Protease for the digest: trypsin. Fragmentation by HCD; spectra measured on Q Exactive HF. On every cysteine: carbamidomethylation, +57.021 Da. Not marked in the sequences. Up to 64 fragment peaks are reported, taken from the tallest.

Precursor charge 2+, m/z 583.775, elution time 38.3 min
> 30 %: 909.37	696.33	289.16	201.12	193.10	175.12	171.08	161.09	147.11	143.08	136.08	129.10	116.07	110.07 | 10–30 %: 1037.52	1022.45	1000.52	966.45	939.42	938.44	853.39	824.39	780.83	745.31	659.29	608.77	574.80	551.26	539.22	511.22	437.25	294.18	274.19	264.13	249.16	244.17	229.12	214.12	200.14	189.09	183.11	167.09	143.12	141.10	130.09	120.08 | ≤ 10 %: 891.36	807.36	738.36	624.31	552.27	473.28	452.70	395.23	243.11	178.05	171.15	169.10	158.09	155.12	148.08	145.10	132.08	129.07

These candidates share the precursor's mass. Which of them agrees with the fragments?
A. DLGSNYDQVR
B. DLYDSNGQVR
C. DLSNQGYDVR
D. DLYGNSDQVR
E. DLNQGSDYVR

Option: E; peptide: DLNQGSDYVR.

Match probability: 0.99
Peak annotations:
  136.08 immonium Y
  158.09 y1-NH3
  175.12 y1
  201.12 a2
  229.12 b2
  274.19 y2
  437.25 y3
  552.27 y4
  696.33 y6
  807.36 y7-NH3
  824.39 y7
  938.44 y8
Looks chimeric with: KALDEDVTFK, charge 2, m/z 583.31; its peaks: y1 147.11, b2 200.14, y2 294.18, y3 395.23, y6 738.36, y7 853.39, y9 1037.52